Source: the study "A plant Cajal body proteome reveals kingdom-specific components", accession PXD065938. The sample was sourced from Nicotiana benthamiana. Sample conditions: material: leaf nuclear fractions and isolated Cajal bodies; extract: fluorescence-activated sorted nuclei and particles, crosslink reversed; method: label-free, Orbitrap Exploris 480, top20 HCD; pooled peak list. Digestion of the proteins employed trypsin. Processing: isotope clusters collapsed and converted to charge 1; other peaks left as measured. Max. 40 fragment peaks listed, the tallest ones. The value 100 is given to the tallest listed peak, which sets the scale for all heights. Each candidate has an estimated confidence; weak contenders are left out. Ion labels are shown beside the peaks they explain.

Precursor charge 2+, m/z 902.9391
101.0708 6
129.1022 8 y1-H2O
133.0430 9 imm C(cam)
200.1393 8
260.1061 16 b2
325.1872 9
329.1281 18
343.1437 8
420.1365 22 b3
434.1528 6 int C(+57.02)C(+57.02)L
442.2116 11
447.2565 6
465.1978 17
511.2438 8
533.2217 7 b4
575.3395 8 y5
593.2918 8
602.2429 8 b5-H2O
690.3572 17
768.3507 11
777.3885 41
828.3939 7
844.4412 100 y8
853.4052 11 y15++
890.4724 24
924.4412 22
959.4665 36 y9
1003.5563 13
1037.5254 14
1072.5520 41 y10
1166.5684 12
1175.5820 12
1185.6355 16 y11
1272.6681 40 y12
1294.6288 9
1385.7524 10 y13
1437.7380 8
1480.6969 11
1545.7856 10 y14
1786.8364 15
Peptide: VC(+57.02)C(+57.02)LSIIDPGDSDIIK - 90%
Modifications: carbamidomethylation on C2 and carbamidomethylation on C3
Formula: C76H129N19O27S2
Calculated mass: 1803.8747 Da
Precursor mass error: -6.1 ppm
Matched intensity: 52%
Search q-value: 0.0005
Measured neutral mass: 1803.864 Da
Order not fixed by the main ion series: P9-D11, S12-K16